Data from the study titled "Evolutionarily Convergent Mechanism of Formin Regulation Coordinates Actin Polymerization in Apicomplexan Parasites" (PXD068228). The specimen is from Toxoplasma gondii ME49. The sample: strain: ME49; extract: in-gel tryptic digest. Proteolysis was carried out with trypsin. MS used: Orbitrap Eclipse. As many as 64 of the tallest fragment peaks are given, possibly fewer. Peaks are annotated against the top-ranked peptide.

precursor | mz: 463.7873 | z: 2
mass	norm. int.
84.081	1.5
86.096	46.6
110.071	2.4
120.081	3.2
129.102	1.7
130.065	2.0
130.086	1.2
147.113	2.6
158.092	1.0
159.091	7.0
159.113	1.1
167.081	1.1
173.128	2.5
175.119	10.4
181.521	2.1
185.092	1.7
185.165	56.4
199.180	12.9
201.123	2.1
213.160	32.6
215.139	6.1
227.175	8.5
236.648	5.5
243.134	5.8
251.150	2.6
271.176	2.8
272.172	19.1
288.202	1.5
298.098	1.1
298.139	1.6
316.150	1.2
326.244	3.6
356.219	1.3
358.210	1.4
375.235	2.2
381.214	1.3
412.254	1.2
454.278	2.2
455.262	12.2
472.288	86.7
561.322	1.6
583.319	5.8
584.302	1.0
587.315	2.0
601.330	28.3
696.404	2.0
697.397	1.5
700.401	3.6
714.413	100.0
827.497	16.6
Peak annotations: 86.10 Imm-L/I, 158.09 y(1)-NH3, 167.08 internal PS-H2O, 173.13 internal SI-CO, 175.12 y(1), 185.09 internal PS, 185.17 a(2), 199.18 internal LL-CO, 201.12 internal SI, 213.16 b(2), 215.14 internal LE-CO, 227.18 internal LL, 236.65 y(4)++, 243.13 internal LE, 271.18 y(2)-NH3, 288.20 y(2), 326.24 b(3), 356.22 internal LLE, 358.21 y(3)-NH3, 375.24 y(3), 454.28 y(4)-H2O, 455.26 y(4)-NH3, 472.29 y(4), 583.32 y(5)-H2O, 584.30 y(5)-NH3, 601.33 y(5), 696.40 y(6)-H2O, 714.41 y(6), 827.50 y(7)
Candidate sequences:
* VLLEPSIR | firm, 99%
Modified residues: none | Calculated mass: 925.5597 Da | Explained intensity: 88% | Source protein: Activating signal cointegrator 1 complex subunit 3 family 1 ASCC3L1, putative (TGME49_223390, S8G5E6) | Protein positions: 1979-1986 | Species: Toxoplasma gondii | Observed mass: 925.560 Da | Residues the ladder does not order: none